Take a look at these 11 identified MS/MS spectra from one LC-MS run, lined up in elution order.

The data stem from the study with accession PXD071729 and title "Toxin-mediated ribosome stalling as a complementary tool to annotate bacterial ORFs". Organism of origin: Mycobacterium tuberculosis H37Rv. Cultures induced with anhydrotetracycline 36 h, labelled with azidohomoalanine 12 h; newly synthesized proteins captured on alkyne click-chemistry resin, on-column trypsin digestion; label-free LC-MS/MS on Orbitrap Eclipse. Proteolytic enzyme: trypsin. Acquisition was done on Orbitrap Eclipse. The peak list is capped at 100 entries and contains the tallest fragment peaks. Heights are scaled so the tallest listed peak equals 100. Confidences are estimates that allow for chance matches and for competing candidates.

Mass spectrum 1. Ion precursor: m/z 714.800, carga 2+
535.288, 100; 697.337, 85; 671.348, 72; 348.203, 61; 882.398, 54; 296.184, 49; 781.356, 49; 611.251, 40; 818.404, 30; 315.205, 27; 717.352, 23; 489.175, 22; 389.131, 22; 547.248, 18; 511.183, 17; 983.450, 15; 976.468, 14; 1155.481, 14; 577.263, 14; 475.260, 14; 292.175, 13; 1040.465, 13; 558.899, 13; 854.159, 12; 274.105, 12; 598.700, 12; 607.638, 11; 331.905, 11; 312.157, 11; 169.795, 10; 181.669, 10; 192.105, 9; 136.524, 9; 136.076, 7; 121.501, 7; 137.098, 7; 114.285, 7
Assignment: TGDDGTTGLSDM(+15.99)SR - 90%
Modifications: oxidation on M12
Taxon: Mycobacterium tuberculosis
Precursor neutral mass: 1427.585 Da
Order not shown by the fragments: T1-D3, G8-L9, S10-R14
Peaks accounted for: b3+ (274.105); b4+ (389.131); y5-CH4SO+ (547.248); y5+ (611.251); y7-CH4SO+ (717.352); y7+ (781.356); y8-CH4SO+ (818.404); y8+ (882.398); y10-CH4SO+ (976.468); y9+ (983.450); y10+ (1040.465); y11+ (1155.481)

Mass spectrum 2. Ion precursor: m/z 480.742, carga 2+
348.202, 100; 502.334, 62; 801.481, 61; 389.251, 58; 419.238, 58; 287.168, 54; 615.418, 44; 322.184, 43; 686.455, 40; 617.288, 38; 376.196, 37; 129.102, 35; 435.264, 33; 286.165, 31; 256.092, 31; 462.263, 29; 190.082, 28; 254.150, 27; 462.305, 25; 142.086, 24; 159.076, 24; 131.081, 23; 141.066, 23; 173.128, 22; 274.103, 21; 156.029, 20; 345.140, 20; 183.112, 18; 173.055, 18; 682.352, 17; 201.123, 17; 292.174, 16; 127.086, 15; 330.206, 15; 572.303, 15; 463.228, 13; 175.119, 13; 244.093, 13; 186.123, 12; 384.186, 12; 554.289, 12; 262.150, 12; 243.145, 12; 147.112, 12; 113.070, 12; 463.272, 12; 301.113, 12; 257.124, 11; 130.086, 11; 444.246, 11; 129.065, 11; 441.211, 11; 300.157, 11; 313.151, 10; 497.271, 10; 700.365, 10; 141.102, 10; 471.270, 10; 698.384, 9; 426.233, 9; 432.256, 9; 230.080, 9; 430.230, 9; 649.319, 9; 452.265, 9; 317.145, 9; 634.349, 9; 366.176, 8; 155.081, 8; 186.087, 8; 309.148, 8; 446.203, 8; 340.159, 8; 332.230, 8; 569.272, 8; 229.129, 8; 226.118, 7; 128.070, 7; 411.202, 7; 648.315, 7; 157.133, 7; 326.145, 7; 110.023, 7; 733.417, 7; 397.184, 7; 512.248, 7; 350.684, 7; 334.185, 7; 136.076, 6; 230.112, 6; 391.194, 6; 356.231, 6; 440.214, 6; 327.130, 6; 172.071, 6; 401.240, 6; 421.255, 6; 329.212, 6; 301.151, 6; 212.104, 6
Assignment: LSAATAGAGANG - 90%
Modifications: none
Taxon: Mycobacterium tuberculosis
Precursor neutral mass: 959.469 Da
Order not shown by the fragments: L1-S2, A3-T5, A8-G9, N11-G12
Peaks accounted for: y2-H2O+ (172.071); y2-NH3+ (173.055); a2+ (173.128); b2-H2O+ (183.112); y2+ (190.082); b2+ (201.123); y3-NH3+ (244.093); b3-H2O+ (254.150); y4-NH3+ (301.113); b5-H2O+ (426.233); b5+ (444.246); y6+ (446.203); b6-H2O+ (497.271); b7-H2O+ (554.289); b7+ (572.303); b9-H2O+ (682.352); b9+ (700.365)
Probably co-isolated: GTDALIGGKK (2+, m/z 480.28): y1+ (147.112); b2+ (159.076); b3+ (274.103); y3+ (332.230); b4+ (345.140); y4+ (389.251); y5+ (502.334); y6+ (615.418); y7+ (686.455); y8+ (801.481)

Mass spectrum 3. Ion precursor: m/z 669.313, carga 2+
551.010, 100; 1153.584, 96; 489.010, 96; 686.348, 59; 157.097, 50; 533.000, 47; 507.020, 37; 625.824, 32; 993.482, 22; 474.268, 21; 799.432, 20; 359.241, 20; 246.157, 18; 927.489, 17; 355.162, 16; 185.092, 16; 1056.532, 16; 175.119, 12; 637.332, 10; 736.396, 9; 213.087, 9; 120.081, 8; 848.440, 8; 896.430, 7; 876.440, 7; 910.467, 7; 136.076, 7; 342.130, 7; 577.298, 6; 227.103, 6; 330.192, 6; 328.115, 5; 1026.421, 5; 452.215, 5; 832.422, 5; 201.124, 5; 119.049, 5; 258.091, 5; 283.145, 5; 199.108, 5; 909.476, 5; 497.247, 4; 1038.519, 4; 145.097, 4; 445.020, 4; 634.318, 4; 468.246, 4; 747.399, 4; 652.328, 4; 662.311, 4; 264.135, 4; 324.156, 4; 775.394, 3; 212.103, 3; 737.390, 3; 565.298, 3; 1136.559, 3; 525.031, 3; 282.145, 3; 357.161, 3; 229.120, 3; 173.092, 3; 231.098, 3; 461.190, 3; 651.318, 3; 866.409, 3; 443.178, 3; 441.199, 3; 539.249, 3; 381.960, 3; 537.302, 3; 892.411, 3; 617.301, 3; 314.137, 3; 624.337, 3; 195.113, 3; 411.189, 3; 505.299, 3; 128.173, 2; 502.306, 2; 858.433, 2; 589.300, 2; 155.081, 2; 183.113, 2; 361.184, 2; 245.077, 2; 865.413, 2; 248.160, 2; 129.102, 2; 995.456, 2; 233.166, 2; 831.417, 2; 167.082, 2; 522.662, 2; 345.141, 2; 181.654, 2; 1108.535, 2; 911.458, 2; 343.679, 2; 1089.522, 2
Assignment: ATGDPC(+57.02)VYLDAR - 90%
Modifications: carbamidomethylation on C6
Taxon: Mycobacterium tuberculosis
Precursor neutral mass: 1336.611 Da
Order not shown by the fragments: A1-T2, G3-D4
Peaks accounted for: imm Y (136.076); a2+ (145.097); b2-H2O+ (155.081); b2+ (173.092); y1+ (175.119); b3-H2O+ (212.103); y2+ (246.157); b4+ (345.141); y3+ (361.184); y4+ (474.268); y8++ (497.247); y5+ (637.332); y6+ (736.396); y7+ (896.430); y8+ (993.482)
Probably co-isolated: SPPEQLPDDIAR (2+, m/z 669.34): b2+ (185.092); b3+ (282.145); y3+ (359.241); b4+ (411.189); b5+ (539.249); b6+ (652.328); y6+ (686.348); y7+ (799.432); y8+ (927.489); y9+ (1056.532); y10+ (1153.584)

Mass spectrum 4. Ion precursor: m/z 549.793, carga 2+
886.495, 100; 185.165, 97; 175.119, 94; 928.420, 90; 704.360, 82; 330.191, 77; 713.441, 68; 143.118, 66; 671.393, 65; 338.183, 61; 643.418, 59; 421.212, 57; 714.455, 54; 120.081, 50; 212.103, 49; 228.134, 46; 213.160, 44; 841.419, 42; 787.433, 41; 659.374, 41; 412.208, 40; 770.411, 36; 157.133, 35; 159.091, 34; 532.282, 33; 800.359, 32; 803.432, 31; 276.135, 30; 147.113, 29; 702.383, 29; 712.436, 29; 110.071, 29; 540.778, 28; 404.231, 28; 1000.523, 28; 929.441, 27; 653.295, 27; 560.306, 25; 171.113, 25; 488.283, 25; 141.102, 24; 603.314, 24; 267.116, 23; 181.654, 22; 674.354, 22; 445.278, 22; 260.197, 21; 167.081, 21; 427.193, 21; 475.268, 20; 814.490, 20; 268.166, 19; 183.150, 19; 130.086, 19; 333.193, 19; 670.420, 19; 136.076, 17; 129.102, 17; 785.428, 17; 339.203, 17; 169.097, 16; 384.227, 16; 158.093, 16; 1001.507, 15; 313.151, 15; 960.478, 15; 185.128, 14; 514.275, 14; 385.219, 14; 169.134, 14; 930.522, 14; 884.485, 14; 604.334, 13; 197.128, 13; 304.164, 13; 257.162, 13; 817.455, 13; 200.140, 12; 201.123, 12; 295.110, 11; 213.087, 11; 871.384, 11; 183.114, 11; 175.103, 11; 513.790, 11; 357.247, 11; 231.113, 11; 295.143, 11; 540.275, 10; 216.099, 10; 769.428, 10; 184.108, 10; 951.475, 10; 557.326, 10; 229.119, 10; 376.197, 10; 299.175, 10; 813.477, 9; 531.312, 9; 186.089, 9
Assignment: VDPIEGAIER - 90%
Modifications: none
Taxon: Mycobacterium tuberculosis
Precursor neutral mass: 1097.571 Da
Order not shown by the fragments: V1-D2, E5-G6, A7-I8
Peaks accounted for: y1-NH3+ (158.093); y1+ (175.119); y2+ (304.164); y7-H2O++ (385.219); y4+ (488.283); parent-H2O++ (540.778); y6+ (674.354); y7-H2O+ (769.428); y7-NH3+ (770.411); y7+ (787.433); y8+ (884.485)
Probably co-isolated: PNTNPVAAWK (2+, m/z 549.29): y1+ (147.113); b2+ (212.103); b3+ (313.151); y2+ (333.193); y3+ (404.231); b4+ (427.193); y4+ (475.268); y6+ (671.393); y7+ (785.428); b9+ (951.475); y9+ (1000.523)

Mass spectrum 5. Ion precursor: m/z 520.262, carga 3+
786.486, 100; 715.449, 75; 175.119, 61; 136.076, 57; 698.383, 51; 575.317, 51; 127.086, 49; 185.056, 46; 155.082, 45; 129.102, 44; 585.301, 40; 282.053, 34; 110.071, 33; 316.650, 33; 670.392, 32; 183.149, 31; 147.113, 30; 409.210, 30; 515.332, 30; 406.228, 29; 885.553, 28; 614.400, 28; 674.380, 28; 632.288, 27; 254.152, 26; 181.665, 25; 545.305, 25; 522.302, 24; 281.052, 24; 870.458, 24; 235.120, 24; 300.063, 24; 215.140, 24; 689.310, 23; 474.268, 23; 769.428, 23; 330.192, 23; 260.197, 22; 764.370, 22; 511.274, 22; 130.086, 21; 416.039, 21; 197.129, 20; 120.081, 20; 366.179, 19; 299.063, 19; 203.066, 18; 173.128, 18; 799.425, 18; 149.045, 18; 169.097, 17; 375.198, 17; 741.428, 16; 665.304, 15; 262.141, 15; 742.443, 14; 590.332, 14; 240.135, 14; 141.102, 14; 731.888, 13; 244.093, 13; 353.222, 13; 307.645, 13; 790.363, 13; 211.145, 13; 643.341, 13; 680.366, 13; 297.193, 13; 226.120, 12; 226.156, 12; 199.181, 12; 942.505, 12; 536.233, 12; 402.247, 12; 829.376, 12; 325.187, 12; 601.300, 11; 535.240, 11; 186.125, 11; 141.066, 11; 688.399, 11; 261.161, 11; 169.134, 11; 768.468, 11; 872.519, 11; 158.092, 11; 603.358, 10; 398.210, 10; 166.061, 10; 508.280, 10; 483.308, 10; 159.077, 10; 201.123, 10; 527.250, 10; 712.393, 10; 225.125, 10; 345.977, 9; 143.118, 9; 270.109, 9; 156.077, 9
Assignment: ERELGLATGPDGKES - 90%
Modifications: none
Taxon: Mycobacterium tuberculosis
Precursor neutral mass: 1557.764 Da
Order not shown by the fragments: E1-G5, D11-S15
Peaks accounted for: y6-H2O++ (307.645); y6++ (316.650); y5+ (535.240); b5+ (585.301); y6+ (632.288); a6+ (670.392); b6-H2O+ (680.366); y7+ (689.310); b6+ (698.383); a7+ (741.428); b7+ (769.428); y8+ (790.363); b8+ (870.458)

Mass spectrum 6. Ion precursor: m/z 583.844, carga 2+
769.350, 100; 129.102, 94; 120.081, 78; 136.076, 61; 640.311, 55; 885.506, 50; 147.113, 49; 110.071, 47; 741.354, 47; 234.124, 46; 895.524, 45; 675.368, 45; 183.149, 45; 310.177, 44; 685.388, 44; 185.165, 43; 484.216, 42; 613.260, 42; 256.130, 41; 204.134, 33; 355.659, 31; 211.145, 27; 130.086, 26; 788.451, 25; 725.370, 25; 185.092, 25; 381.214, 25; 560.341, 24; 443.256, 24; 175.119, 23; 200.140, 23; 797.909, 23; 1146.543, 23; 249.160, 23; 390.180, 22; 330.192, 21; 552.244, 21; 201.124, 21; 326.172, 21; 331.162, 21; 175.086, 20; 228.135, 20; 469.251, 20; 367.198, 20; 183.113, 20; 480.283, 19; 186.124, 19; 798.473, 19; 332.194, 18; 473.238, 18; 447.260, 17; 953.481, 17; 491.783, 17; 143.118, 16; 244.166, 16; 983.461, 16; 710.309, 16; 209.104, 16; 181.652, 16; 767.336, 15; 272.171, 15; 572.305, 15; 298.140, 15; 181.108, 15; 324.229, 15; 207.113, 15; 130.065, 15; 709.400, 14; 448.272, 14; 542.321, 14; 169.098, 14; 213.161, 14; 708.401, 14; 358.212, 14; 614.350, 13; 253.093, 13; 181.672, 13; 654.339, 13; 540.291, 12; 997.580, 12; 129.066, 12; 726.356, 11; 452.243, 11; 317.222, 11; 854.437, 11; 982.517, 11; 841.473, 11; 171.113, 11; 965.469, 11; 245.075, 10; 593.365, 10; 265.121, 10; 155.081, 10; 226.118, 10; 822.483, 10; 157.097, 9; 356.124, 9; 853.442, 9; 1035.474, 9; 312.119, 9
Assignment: TGIPLLVDNPK - 90%
Modifications: none
Taxon: Mycobacterium tuberculosis
Precursor neutral mass: 1165.673 Da
Order not shown by the fragments: T1-I3
Peaks accounted for: y1-H2O+ (129.102); y1-NH3+ (130.086); y1+ (147.113); y2+ (244.166); y3+ (358.212); y8++ (448.272); y4+ (473.238); y5+ (572.305); y6+ (685.388); y7+ (798.473); y8+ (895.524)
Probably co-isolated: GVPRDDEPPLDLSNVK (3+, m/z 584.31): b2+ (157.097); y4+ (447.260); y5+ (560.341); y6+ (675.368); b7+ (769.350); y7+ (788.451); y8+ (885.506)

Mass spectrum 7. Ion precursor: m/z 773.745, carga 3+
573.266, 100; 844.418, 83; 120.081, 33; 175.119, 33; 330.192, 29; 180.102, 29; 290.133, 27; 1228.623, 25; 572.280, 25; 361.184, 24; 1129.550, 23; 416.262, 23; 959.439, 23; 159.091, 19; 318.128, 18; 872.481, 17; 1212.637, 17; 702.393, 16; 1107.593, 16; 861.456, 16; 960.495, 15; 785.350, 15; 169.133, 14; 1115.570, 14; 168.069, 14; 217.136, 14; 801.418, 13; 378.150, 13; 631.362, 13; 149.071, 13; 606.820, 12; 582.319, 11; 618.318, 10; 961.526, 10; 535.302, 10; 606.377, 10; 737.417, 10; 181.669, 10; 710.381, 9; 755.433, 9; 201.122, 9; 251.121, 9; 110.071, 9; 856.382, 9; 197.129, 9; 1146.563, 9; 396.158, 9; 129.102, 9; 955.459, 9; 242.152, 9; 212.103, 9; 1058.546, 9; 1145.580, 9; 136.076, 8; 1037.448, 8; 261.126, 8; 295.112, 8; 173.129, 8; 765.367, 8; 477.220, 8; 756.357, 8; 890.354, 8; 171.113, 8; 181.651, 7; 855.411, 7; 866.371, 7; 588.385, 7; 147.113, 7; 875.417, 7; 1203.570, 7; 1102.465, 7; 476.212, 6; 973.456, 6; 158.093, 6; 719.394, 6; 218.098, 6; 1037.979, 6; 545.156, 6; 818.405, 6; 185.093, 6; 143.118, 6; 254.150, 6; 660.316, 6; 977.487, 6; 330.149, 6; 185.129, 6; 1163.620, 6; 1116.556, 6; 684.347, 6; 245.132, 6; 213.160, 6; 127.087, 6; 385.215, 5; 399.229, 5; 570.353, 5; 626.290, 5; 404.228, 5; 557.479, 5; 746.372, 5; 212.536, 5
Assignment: VVQAHPSAAVFPGGEGLAQVQTR - 99%
Modifications: none
Taxon: Mycobacterium tuberculosis
Precursor neutral mass: 2318.213 Da
Order not shown by the fragments: V1-H5, P6-S7, V10-F11, G14-E15, G16-L17, Q19-V20, Q21-T22
Peaks accounted for: imm H (110.071); imm F (120.081); y1-NH3+ (158.093); y1+ (175.119); PGG internal (212.103); AAV internal (242.152); y7-H2O++ (399.229); y3+ (404.228); b5+ (535.302); y12++ (606.820); y5+ (631.362); y6+ (702.393); b7+ (719.394); b9-NH3+ (844.418); b9+ (861.456); y8+ (872.481); y10+ (1058.546); b11+ (1107.593); y11+ (1115.570); y12+ (1212.637)

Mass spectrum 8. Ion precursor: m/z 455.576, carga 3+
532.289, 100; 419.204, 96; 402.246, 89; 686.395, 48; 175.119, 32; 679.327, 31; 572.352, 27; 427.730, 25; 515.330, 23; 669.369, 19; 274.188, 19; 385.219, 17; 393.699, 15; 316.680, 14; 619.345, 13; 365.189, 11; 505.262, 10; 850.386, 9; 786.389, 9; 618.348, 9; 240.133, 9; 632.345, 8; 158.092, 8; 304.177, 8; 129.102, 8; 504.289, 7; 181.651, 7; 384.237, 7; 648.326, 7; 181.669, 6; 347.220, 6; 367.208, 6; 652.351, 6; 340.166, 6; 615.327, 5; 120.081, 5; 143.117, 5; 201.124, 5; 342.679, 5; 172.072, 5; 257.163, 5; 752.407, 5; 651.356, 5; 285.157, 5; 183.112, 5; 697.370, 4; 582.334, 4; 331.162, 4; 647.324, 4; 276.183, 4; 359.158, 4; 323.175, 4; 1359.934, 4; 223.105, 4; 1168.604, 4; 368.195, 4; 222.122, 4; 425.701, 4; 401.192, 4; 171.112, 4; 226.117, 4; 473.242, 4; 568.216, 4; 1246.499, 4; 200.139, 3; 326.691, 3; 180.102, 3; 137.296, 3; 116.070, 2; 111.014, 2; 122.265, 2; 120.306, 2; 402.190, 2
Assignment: RFDLM(+15.99)NGIQVR - 99%
Modifications: oxidation on M5
Taxon: Mycobacterium tuberculosis
Precursor neutral mass: 1363.706 Da
Order not shown by the fragments: R1-F2
Peaks accounted for: imm F (120.081); GI-CO internal (143.117); y1-NH3+ (158.092); GI internal (171.112); NG internal (172.072); y1+ (175.119); y2-NH3+ (257.163); y2+ (274.188); a2+ (276.183); NGI internal (285.157); b2+ (304.177); b5-H2O++ (331.162); b5++ (340.166); y3-H2O+ (384.237); y3-NH3+ (385.219); b3-H2O+ (401.192); y3+ (402.246); b3+ (419.204); b7++ (425.701); y4+ (515.330); b4+ (532.289); y5+ (572.352); b5-CH4SO+ (615.327); y6-NH3+ (669.369); b5+ (679.327); y6+ (686.395); b7-CH4SO+ (786.389); b7+ (850.386)

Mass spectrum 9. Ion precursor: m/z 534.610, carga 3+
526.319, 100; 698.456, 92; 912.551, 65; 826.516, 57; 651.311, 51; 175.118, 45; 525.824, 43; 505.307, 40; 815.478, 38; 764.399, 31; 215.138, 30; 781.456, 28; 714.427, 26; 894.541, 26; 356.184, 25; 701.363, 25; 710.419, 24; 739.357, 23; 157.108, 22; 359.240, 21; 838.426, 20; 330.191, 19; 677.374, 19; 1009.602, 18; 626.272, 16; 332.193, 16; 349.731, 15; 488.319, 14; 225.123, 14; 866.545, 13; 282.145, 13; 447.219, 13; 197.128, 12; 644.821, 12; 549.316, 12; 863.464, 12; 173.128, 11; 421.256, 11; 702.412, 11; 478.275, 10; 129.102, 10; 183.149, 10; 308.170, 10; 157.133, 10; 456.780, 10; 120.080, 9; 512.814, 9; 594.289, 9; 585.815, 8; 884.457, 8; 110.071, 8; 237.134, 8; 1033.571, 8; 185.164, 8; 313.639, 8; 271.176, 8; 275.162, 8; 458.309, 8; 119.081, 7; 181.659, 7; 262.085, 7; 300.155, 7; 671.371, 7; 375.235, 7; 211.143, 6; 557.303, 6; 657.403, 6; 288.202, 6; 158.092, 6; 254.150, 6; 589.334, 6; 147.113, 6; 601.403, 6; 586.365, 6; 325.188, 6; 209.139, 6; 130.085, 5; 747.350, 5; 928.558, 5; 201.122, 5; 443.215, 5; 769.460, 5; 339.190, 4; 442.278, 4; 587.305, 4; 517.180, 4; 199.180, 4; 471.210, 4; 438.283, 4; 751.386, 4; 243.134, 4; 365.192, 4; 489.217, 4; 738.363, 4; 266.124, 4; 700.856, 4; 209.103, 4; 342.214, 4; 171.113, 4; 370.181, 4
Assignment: TC(+57.02)VAHGIVLGFDGQK - 99%
Modifications: carbamidomethylation on C2
Taxon: Mycobacterium tuberculosis
Precursor neutral mass: 1600.808 Da
Order not shown by the fragments: T1-C2, V3-A4, G13-Q14
Peaks accounted for: imm H (110.071); imm F (120.080); y1-H2O+ (129.102); y1-NH3+ (130.085); y1+ (147.113); b2+ (262.085); b6++ (313.639); y3+ (332.193); b7++ (370.181); y4+ (447.219); y11++ (585.815); y5+ (594.289); b6+ (626.272); y6+ (651.311); b7+ (739.357); y7+ (764.399); b8+ (838.426); y8+ (863.464); y10+ (1033.571)
Probably co-isolated: EIGAPLLSLR (2+, m/z 534.82): y1+ (175.118); b2+ (243.134); y2+ (288.202); b3+ (300.155); y3+ (375.235); y4+ (488.319); y5+ (601.403); y6+ (698.456); y8+ (826.516)

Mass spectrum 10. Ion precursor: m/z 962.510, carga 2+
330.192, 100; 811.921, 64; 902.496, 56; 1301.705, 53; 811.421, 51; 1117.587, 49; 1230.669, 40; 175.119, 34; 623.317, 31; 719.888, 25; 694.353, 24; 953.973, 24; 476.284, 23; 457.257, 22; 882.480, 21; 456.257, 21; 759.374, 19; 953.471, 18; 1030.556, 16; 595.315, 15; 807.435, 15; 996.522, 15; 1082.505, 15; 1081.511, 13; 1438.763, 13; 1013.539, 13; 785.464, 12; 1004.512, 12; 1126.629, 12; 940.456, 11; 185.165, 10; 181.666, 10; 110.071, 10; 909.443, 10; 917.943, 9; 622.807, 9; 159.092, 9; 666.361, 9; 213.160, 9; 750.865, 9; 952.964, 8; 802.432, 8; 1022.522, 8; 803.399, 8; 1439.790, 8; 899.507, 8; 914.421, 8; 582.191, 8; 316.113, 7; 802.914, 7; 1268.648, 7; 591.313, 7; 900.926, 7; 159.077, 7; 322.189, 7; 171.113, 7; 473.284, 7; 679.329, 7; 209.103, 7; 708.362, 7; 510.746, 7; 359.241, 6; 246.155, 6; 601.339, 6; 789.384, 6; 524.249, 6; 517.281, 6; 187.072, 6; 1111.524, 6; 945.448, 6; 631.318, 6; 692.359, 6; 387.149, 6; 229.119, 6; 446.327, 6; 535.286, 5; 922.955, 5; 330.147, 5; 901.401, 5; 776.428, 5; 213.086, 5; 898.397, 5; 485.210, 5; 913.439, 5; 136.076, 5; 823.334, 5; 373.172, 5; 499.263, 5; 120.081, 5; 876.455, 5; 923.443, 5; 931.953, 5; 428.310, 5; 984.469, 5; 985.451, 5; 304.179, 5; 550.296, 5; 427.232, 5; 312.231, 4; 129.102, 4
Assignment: VASDLHALSQPLTDLSTR - 99%
Modifications: none
Taxon: Mycobacterium tuberculosis
Precursor neutral mass: 1923.005 Da
Order not shown by the fragments: V1-A2, S3-D4, P11-L12, L15-T17
Peaks accounted for: imm H (110.071); b2+ (171.113); y1+ (175.119); LHA internal (322.189); b4+ (373.172); y4+ (476.284); y10-H2O++ (550.296); y5+ (591.313); b6+ (623.317); a7+ (666.361); y6+ (692.359); b7+ (694.353); y13++ (719.888); y14++ (776.428); b8+ (807.435); b9-H2O+ (876.455); y8+ (902.496); b10-H2O+ (1004.512); b10+ (1022.522); y9+ (1030.556); y10+ (1117.587); y11+ (1230.669); y12+ (1301.705); y13+ (1438.763)

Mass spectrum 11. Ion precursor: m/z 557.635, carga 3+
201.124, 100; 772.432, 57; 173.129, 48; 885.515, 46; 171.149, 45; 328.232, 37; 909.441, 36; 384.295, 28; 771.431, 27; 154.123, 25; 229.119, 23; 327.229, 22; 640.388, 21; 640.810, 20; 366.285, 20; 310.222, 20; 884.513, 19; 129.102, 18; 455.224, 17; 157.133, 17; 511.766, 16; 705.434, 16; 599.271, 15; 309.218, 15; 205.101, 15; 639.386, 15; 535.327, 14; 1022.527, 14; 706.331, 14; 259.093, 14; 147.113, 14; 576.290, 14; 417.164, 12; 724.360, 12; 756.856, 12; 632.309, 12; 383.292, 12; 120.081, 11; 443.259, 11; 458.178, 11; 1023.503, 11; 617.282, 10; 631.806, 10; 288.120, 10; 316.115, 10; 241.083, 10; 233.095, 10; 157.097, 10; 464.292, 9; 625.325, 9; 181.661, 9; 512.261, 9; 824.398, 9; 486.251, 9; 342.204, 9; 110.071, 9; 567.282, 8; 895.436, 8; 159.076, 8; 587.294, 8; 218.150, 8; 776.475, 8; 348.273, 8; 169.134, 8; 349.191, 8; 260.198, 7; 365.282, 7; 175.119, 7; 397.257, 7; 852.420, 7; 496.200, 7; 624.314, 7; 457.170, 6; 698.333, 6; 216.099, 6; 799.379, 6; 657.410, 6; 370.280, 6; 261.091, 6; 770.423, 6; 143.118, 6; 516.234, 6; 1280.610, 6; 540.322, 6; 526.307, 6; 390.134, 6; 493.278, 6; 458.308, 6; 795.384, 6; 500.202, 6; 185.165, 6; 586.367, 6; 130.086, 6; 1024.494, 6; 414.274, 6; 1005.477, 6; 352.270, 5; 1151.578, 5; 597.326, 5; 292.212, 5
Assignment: TNLGHTEAAAGIAGFIK - 90%
Modifications: none
Taxon: Mycobacterium tuberculosis
Precursor neutral mass: 1669.883 Da
Order not shown by the fragments: T1-N2, L3-T6, E7-A8, G14-F15
Peaks accounted for: imm H (110.071); imm F (120.081); y1-H2O+ (129.102); y1-NH3+ (130.086); y1+ (147.113); b2+ (216.099); y2+ (260.198); y4+ (464.292); y5+ (535.327); b6+ (624.314); y7+ (705.434); y8+ (776.475); b8+ (824.398); b9+ (895.436); b11-H2O+ (1005.477); b11+ (1023.503)
Probably co-isolated: TVTGEEVTMEELGGAHTHMAK (4+, m/z 557.76): b2+ (201.124); y2+ (218.150); y3+ (349.191); y4+ (486.251); b6+ (617.282); y6+ (724.360); y8+ (852.420); y9+ (909.441); y10+ (1022.527); y11+ (1151.578); y12+ (1280.610)